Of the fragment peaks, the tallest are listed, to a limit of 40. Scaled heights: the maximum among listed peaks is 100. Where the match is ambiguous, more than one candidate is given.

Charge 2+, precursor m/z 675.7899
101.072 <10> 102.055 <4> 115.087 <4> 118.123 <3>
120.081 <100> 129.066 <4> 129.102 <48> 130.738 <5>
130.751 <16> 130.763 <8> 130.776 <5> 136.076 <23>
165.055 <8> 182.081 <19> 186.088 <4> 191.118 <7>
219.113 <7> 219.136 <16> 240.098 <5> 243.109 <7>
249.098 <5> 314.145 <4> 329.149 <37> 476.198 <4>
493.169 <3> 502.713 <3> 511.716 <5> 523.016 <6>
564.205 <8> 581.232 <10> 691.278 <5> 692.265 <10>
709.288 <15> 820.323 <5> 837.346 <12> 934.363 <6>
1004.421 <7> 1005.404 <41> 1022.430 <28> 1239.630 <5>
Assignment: QHDEAQQNAFY
Confidence: firm, 99%
Molecular formula: C58H79N17O21; Error: +1.2 ppm; Bond coverage: 6 of 10; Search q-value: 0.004; Protein match: Immunoglobulin G-binding protein A (spa, P38507); Location: 38-48; Organism: Staphylococcus aureus
Peak identities: 101.072 [a1] | 102.055 [immonium E] | 120.081 [immonium F] | 136.076 [immonium Y] | 182.081 [y1] | 186.088 [internal NA] | 191.118 [internal AF-CO] | 219.113 [internal AF] | 243.109 [internal QN] | 249.098 [b2-NH3] | 314.145 [internal QNA] | 329.149 [y2] | 476.198 [b8²⁺] | 493.169 [b4-NH3] | 502.713 [b9-H2O²⁺] | 511.716 [b9²⁺] | 564.205 [b5-NH3] | 581.232 [b5] | 691.278 [b6-H2O] | 692.265 [b6-NH3] | 709.288 [b6] | 820.323 [b7-NH3] | 837.346 [b7] | 934.363 [b8-NH3] | 1004.421 [b9-H2O] | 1005.404 [b9-NH3] | 1022.430 [b9]

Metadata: Sample source (organism): Homo sapiens. Sample details: material: leukemic blasts; clinical group: acute myeloid leukemia; extract: MHC class I peptides. The peptides were not produced by a protease digestion step. What were the spectra measured on? Q Exactive HF.